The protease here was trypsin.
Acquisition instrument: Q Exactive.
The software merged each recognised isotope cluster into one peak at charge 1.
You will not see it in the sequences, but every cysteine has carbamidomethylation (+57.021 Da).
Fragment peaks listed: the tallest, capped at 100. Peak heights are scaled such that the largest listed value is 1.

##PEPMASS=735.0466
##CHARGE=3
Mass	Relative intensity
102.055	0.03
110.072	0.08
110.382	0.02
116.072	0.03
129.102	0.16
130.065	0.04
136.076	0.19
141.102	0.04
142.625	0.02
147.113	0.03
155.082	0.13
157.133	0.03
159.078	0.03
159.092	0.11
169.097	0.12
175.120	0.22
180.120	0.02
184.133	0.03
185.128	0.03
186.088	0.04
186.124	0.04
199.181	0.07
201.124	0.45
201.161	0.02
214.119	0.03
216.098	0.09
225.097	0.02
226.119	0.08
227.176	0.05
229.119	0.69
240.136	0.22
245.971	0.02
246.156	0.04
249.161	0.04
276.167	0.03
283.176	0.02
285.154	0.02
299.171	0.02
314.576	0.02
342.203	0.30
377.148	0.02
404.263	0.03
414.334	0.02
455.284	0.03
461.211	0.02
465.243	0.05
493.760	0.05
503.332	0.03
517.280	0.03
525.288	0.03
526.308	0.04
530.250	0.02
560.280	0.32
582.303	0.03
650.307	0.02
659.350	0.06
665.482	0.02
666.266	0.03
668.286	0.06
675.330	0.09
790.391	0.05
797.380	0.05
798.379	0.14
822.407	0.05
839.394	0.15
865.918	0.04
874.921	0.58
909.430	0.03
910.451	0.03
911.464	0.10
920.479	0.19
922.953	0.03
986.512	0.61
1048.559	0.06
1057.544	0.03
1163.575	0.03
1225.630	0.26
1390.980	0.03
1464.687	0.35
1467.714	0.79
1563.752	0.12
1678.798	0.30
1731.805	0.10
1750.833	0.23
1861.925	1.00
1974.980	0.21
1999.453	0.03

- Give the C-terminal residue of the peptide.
  Arginine (R).

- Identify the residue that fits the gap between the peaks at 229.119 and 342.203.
  Taking the difference yields 113.084, in agreement with leucine or isoleucine (L/I), residue mass 113.084.

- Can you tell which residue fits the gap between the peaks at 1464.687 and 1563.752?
  A difference of 99.065 is observed; it matches valine (V), residue mass 99.068.

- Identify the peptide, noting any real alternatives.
  1. DLIIANVDADDKSNSEVTKR, probability 99%

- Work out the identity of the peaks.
  1861.925	y17
1467.714	b14-NH3
229.119	b2
874.921	y16++
201.124	a2
1464.687	y13
342.203	b3
175.120	y1
1974.980	y18
920.479	y8
839.394	y15++
1563.752	y14
1731.805	y16-NH3
675.330	y12++
199.181	LI-CO internal
1048.559	y9
227.176	LI internal
865.918	y16-H2O++
186.088	AN internal
186.124	NV-CO internal
922.953	y17-NH3++
185.128	IA internal
503.332	y4
102.055	Imm-E
157.133	IA-CO internal
214.119	NV internal
582.303	y10++
455.284	b4
404.263	y3
299.171	IAN internal
285.154	ANV internal

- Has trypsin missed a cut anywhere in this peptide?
  Total missed: 2 (after K12 and K19).

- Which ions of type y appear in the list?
  y1, y3, y4, y8, y9, y10, y12, y13, y14, y15, y16, y17 and y18.

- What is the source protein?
  protein disulfide-isomerase (Tb07.27M11.560, Q57WS0), residues 207 to 226.